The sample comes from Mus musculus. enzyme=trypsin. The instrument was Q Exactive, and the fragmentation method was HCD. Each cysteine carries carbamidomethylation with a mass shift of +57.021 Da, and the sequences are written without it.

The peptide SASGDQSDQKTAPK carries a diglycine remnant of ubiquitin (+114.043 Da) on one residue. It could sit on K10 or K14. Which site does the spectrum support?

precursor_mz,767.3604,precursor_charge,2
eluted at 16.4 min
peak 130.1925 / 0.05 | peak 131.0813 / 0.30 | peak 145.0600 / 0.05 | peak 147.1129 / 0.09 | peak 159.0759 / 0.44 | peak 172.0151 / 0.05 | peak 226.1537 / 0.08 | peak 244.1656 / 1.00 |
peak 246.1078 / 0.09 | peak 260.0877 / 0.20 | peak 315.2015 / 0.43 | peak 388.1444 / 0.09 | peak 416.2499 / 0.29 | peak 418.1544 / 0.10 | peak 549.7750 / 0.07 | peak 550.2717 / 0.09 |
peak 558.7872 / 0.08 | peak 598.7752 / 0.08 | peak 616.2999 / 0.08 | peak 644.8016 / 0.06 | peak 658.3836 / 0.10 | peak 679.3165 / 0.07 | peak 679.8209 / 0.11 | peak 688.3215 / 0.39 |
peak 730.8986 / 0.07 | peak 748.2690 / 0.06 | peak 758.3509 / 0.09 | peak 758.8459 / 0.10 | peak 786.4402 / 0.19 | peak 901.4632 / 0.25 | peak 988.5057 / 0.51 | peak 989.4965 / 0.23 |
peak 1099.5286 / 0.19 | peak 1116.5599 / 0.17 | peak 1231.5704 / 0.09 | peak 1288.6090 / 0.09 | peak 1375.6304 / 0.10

The answer is K10, corresponding to SASGDQSDQK[GG]TAPK. Ion(s) y2 at 244.1656, y3 at 315.2015 and y4 at 416.2499: match for K10, no match for K14.

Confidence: secure, 99%
What each peak is: {"a2": 131.0813, "int SG": 145.0600, "y1": 147.1129, "b2": 159.0759, "y2-H2O": 226.1537, "y2": 244.1656, "b3": 246.1078, "int SGD": 260.0877, "y3": 315.2015, "int SGDQ": 388.1444, "y4": 416.2499, "b5": 418.1544, "y9-H2O++": 549.7750, "y9-NH3++": 550.2717, "y9++": 558.7872, "y10++": 616.2999, "y11++": 644.8016, "y5": 658.3836, "y12-H2O++": 679.3165, "y12-NH3++": 679.8209, "y12++": 688.3215, "b8": 748.2690, "precursor-H2O++": 758.3509, "precursor-NH3++": 758.8459, "y6": 786.4402, "y7": 901.4632, "y8": 988.5057, "y9-NH3": 1099.5286, "y9": 1116.5599, "y10": 1231.5704, "y11": 1288.6090, "y12": 1375.6304}